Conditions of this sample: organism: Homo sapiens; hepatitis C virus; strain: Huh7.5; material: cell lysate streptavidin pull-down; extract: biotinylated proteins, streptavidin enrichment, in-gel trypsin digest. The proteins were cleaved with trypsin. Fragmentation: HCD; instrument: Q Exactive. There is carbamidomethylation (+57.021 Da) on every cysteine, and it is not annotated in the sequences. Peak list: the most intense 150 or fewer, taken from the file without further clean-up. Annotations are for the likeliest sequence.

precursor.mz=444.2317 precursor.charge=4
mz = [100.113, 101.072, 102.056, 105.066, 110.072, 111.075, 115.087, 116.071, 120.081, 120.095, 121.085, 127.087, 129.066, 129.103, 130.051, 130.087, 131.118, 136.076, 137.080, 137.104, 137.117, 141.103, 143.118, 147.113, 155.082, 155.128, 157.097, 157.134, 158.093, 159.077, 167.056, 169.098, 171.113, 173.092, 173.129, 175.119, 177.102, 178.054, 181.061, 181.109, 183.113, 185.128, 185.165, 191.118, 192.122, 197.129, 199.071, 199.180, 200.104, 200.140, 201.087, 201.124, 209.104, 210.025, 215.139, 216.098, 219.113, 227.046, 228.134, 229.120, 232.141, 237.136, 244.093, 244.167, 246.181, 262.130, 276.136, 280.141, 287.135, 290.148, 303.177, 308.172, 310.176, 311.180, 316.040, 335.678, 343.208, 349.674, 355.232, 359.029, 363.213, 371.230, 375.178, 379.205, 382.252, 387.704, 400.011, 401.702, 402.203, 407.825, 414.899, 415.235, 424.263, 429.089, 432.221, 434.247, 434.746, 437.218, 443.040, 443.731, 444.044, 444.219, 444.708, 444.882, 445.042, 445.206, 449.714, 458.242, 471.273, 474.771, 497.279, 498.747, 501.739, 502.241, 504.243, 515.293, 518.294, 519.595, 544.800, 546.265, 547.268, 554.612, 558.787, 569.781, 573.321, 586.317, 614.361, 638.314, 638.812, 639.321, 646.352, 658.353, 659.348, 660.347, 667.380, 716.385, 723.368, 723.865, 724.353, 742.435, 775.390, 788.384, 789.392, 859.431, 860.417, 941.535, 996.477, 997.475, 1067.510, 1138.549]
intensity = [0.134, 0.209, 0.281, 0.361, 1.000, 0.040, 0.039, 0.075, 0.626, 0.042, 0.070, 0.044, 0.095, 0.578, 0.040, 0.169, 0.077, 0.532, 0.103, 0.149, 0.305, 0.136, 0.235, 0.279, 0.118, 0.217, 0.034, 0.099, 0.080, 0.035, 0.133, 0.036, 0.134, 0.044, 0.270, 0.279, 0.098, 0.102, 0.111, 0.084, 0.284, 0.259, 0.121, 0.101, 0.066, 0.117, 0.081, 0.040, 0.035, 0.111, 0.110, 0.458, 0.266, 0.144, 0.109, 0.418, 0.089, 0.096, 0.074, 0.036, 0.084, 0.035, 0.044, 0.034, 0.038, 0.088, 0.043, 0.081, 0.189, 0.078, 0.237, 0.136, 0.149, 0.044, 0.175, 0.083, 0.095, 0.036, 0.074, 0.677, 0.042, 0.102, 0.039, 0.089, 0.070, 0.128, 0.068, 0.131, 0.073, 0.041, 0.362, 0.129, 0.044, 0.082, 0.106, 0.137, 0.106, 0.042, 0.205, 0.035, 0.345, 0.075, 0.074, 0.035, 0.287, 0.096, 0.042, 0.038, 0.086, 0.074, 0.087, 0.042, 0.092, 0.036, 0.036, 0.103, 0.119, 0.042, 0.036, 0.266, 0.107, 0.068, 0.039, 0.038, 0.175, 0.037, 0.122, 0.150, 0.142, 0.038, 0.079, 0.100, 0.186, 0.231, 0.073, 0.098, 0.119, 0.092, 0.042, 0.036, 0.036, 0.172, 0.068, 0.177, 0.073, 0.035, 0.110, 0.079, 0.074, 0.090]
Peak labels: y1 (175.119) | y2 (232.141) | y3 (303.177) | y4 (432.221) | y5 (546.265) | y6 (659.348) | y7 (788.384) | y8 (859.431) | y9 (996.477) | y9++ (498.747) | y10 (1067.510) | y11 (1138.549) | y11++ (569.781) | y12++ (638.314) | y14++ (723.368) | b2 (201.124) | b9++ (458.242) | y1-NH3 (158.093) | b2-H2O (183.113) | a2 (173.129) | int. HAA (280.141) | int. SQA (287.135) | int. AVH (308.172) | imm. Q (101.072) | imm. E (102.056) | imm. H (110.072) | imm. H isotope (111.075) | y5 isotope (547.268) | y12++ isotope (638.812) | y14++ isotope (723.865) | y7 isotope (789.392) | y9 isotope (997.475)
ID: ISQAVHAAHAEINEAGR
How sure: secure
PTMs: none
Chemical formula: C74H120N26O25
Matched intensity: 29%
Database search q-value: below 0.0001